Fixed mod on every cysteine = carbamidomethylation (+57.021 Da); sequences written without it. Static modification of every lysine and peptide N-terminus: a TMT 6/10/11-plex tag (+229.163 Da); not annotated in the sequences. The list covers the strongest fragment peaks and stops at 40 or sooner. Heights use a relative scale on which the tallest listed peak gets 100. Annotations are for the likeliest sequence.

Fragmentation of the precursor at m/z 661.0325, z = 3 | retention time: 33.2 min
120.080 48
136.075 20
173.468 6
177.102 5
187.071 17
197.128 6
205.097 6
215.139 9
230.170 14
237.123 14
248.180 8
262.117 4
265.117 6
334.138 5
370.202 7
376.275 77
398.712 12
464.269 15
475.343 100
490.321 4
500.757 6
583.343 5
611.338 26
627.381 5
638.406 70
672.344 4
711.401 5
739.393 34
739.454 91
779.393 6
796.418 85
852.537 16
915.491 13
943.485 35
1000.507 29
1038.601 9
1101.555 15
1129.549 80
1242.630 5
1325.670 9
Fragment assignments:
y1 +K: 376.275
y2 +V: 475.343
y3 +Y: 638.406
y4 +T: 739.454
y5 +I: 852.537
y7 +GE: 1038.601
b2 +SF: 464.269
b3 +F: 611.338
b4 +Q: 739.393
b5 +G: 796.418
b6 +F: 943.485
b7 +G: 1000.507
b8 +E: 1129.549
b9 +I: 1242.630
b5-NH3: 779.393
b10-H2O: 1325.670
a3: 583.343
a4: 711.401
a6: 915.491
a8: 1101.555
int(GF-CO): 177.102
int(GE): 187.071
int(IT-H2O): 197.128
int(GF): 205.097
int(IT): 215.139
int(TY-CO): 237.123
int(GFG): 262.117
int(TY): 265.117
int(FGE): 334.138
immonium F: 120.080
immonium Y: 136.075
cleaved tag: 230.170
Match: SFFQGFGEITYVK (secure)
Precursor error: -0.3 ppm
Explained intensity: 94%
Bond coverage: 11 of 12
From protein: RRM domain-containing protein (CTHT_0055850, G0SC42)
Protein positions: 287-299
Species: Chaetomium thermophilum
Observed mass: 1980.076 Da
Order taken from the database: S1-F2

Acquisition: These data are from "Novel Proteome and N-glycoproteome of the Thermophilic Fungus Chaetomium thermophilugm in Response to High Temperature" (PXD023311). Biological source: Thermochaetoides thermophila. The sample: strain: CGMCC 3.17990; material: mycelium; medium: CCM medium; time: 3 days growth; temperature: 30, 50 and 55 °C mixed in one TMT set; fraction: 4. The proteins had been digested by trypsin. How were the spectra acquired? On Q Exactive Plus, using HCD.